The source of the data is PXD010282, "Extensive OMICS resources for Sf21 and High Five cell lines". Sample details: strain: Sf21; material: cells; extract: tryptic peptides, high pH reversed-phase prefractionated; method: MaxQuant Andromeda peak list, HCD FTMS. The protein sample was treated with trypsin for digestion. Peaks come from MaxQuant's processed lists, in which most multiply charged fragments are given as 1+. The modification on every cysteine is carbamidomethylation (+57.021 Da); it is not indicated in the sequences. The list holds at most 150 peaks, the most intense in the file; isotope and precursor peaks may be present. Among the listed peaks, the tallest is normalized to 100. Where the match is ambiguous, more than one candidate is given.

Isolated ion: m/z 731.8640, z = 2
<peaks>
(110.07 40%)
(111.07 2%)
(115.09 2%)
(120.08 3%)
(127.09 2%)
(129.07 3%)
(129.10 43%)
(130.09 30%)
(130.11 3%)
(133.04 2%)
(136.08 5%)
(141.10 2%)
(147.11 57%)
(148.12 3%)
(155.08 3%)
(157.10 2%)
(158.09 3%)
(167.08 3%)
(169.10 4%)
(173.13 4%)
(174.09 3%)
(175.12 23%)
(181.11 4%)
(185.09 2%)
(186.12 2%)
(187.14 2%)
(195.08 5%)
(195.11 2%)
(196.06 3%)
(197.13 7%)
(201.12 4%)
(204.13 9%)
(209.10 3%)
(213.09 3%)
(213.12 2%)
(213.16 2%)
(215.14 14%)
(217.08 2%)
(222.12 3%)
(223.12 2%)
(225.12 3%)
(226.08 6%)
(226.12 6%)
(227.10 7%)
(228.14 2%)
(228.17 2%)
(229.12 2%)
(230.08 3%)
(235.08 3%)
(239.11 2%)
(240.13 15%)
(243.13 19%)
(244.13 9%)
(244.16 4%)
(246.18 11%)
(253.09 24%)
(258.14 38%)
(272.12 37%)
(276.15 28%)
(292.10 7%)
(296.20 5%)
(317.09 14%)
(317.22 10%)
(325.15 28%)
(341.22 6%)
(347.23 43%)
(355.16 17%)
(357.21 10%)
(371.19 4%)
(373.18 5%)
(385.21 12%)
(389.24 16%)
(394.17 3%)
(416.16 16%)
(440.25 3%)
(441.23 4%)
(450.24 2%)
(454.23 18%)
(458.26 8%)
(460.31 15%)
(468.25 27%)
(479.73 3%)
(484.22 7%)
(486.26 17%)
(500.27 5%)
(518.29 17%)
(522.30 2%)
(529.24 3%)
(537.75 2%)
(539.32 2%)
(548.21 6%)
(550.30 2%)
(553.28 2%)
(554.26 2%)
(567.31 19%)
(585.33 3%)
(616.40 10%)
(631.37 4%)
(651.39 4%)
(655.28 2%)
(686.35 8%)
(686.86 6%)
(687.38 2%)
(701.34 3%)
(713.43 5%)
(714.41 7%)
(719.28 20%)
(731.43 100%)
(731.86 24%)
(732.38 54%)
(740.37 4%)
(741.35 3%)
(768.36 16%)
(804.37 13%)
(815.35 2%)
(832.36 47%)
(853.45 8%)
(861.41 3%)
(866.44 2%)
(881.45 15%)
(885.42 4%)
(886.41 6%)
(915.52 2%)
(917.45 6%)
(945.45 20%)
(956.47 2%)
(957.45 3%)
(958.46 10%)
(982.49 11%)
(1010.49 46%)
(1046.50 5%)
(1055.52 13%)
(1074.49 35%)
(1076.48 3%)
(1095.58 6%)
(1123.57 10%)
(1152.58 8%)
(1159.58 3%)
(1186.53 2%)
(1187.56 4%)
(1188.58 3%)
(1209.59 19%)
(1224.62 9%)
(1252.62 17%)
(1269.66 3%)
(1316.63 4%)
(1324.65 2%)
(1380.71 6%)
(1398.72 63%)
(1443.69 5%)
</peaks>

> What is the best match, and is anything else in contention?
M[+15.9949]REDNGIIEIEK 99%

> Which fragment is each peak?
y1 at 147.11 | y2 at 276.15 | y3 at 389.24 | y4 at 518.29 | y5 at 631.37 | y8 at 915.52 | y8++ at 458.26 | y10 at 1159.58 | b4 at 548.21 | b6 at 719.28 | b7 at 832.36 | b8 at 945.45 | b9 at 1074.49 | b9++ at 537.75 | b10 at 1187.56 | y1-H2O at 129.10 | y1-NH3 at 130.09 | y2-H2O at 258.14 | y4-H2O at 500.27 | b3-NH3 at 416.16 | b4-CH4SO at 484.22 | b6-CH4SO at 655.28 | b7-CH4SO at 768.36 | b8-CH4SO at 881.45 | b9-CH4SO at 1010.49 | b10-CH4SO at 1123.57 | b11-CH4SO at 1252.62 | a7 at 804.37 | a8 at 917.45 | a9 at 1046.50 | prec++ at 731.86 | y1-H2O isotope at 130.11 | y1 isotope at 148.12

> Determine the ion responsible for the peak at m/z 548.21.
You are looking at b4 at m/z 548.21, which corresponds to the first 4 residues (MRED), charge 1+.

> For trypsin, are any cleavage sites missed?
Number missed: 1, directly after R2.

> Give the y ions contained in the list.
y1, y2, y3, y4, y5, y8 and y10.

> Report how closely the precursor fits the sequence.
Theory gives m/z 731.8639; the error is then +0.1 ppm.